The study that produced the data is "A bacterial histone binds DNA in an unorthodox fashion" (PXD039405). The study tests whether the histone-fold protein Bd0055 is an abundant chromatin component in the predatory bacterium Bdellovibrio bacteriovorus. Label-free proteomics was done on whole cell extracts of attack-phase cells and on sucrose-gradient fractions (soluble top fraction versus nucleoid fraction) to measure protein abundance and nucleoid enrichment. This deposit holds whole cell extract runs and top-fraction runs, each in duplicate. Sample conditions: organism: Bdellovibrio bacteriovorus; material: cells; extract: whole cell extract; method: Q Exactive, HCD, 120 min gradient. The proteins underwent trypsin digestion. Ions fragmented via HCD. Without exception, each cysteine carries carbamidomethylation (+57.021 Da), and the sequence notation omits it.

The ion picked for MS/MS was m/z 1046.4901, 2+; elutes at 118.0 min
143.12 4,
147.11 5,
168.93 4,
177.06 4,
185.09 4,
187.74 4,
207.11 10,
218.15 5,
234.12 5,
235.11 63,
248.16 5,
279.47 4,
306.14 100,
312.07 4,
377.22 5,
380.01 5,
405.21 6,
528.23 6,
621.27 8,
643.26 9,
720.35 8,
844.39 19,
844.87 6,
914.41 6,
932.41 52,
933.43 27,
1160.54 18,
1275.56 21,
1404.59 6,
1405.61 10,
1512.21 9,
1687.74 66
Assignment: AYAVPSVEDDLPDVEEDTK (90%)
Modifications: none; Calculated mass: 2090.9532 Da; Mass error: +6.0 ppm; Cleavages seen: 10 of 18; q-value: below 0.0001; Order not shown by the fragments: A1-Y2, P5-V7, D9-L11, P12-D13, E15-D17
Fragment ions: 147.11 -> y1 | 248.16 -> y2 | 621.27 -> y5 | 720.35 -> y6 | 932.41 -> y8 | 1275.56 -> y11 | 1404.59 -> y12 | 1687.74 -> y15 | 844.39 -> y15^2 | 235.11 -> b2 | 306.14 -> b3 | 405.21 -> b4 | 1160.54 -> b11 | 914.41 -> y8-H2O | 207.11 -> a2 | 377.22 -> a4 | 185.09 -> PS internal | 528.23 -> PSVED internal